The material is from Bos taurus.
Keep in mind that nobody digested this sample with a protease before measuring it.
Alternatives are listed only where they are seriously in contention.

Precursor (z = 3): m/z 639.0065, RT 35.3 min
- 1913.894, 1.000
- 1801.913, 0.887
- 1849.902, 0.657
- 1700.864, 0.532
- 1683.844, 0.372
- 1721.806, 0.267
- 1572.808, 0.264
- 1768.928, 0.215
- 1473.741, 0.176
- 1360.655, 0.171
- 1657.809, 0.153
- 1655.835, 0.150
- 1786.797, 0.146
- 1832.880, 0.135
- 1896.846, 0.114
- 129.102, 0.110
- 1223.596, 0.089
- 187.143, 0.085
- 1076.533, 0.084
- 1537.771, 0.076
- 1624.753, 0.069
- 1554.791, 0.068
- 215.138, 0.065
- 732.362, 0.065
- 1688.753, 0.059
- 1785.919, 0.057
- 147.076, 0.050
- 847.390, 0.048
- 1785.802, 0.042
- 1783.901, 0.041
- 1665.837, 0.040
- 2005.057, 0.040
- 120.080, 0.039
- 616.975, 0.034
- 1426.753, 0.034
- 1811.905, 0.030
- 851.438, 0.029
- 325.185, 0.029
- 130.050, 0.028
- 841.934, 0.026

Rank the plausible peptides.
ITQVLHFTKDARATADQ (99%)

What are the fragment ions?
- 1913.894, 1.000 [n/a]
- 1801.913, 0.887 [y16]
- 1849.902, 0.657 [n/a]
- 1700.864, 0.532 [y15]
- 1683.844, 0.372 [y15-17]
- 1721.806, 0.267 [n/a]
- 1572.808, 0.264 [y14]
- 1768.928, 0.215 [b16]
- 1473.741, 0.176 [y13]
- 1360.655, 0.171 [y12]
- 1657.809, 0.153 [n/a]
- 1655.835, 0.150 [n/a]
- 1786.797, 0.146 [n/a]
- 1832.880, 0.135 [n/a]
- 1896.846, 0.114 [n/a]
- 129.102, 0.110 [n/a]
- 1223.596, 0.089 [y11]
- 187.143, 0.085 [a2]
- 1076.533, 0.084 [y10]
- 1537.771, 0.076 [n/a]
- 1624.753, 0.069 [n/a]
- 1554.791, 0.068 [y14-18]
- 215.138, 0.065 [b2]
- 732.362, 0.065 [y7]
- 1688.753, 0.059 [n/a]
- 1785.919, 0.057 [n/a]
- 147.076, 0.050 [y1]
- 847.390, 0.048 [y8]
- 1785.802, 0.042 [n/a]
- 1783.901, 0.041 [y16-18]
- 1665.837, 0.040 [n/a]
- 2005.057, 0.040 [n/a]
- 120.080, 0.039 [imm(F)]
- 616.975, 0.034 [n/a]
- 1426.753, 0.034 [n/a]
- 1811.905, 0.030 [n/a]
- 851.438, 0.029 [n/a]
- 325.185, 0.029 [b3-18]
- 130.050, 0.028 [y1-17]
- 841.934, 0.026 [y15-18^2]